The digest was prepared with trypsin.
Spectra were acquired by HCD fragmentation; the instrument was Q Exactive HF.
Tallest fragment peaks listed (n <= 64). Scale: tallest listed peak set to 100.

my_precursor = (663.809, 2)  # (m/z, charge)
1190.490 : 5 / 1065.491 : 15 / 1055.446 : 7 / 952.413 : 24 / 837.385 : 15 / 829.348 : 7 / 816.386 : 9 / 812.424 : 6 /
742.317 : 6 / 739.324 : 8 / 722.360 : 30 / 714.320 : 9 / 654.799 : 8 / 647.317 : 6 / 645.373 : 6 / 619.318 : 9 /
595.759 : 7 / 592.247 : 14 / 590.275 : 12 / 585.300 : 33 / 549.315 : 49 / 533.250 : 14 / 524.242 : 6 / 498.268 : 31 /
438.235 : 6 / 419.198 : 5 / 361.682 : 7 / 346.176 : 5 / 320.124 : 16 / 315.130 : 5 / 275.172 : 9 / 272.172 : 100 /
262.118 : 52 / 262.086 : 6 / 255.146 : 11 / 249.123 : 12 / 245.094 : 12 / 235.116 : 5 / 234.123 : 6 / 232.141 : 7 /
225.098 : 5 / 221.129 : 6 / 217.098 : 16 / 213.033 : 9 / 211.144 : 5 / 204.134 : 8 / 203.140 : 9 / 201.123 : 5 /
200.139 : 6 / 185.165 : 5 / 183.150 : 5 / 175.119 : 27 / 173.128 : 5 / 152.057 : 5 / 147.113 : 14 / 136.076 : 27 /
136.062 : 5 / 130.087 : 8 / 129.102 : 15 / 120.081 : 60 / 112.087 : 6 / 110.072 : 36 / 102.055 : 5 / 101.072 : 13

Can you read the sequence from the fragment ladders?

With m/z 663.809 and charge 2+, the precursor has a neutral mass of 1325.603 Da.

The y ladder begins at 19.018 (water plus a proton) and is read from the C-terminus:
y1 175.119: +156.101 = R
y2 272.172: +97.053 = P
y4 498.268: +226.096 = a mass that would fit E + P
y5 585.300: +87.032 = S
y6 722.360: +137.060 = H
y7 837.385: +115.025 = D
y8 952.413: +115.028 = D
y9 1065.491: +113.078 = L/I
What remains between the final y ion and the whole peptide (MH+)? 261.12 = a mass that would fit F + N

In the b series, reading runs from the N-terminus and begins at a proton (1.007):
b2 262.118: +261.111 = a mass that would fit F + N
b? 742.317: +480.199 = an unresolved gap
b? 829.348: +87.031 = S
b? 1055.446: +226.098 = a mass that would fit E + P
From the final b ion to the full peptide (MH+, water subtracted): 253.15 = a mass that would fit P + R

From these steps alone: <gap 261.111>LDDHS<gap 226.098>PR. L = Leu or Ile.

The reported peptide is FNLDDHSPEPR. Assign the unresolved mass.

- FN: calculated 261.111, observed 261.111
- PE: calculated 226.095, observed 226.098
Whole peptide: calculated 1325.600 Da, measured 1325.603.

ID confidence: secure, 99%
Ions assigned: 175.119 = y1; 272.172 = y2; 498.268 = y4; 585.300 = y5; 722.360 = y6; 361.682 = y6^2+; 837.385 = y7; 419.198 = y7^2+; 952.413 = y8; 1065.491 = y9; 533.250 = y9^2+; 590.275 = y10^2+; 262.118 = b2; 742.317 = b6; 829.348 = b7; 1055.446 = b9; 255.146 = y2-NH3; 524.242 = y9-H2O^2+; 245.094 = b2-NH3; 234.123 = a2; 714.320 = a6; 654.799 = precursor-H2O^2+; 225.098 = int. HS; 102.055 = imm(E); 110.072 = imm(H); 112.087 = imm(R-NH3); 120.081 = imm(F)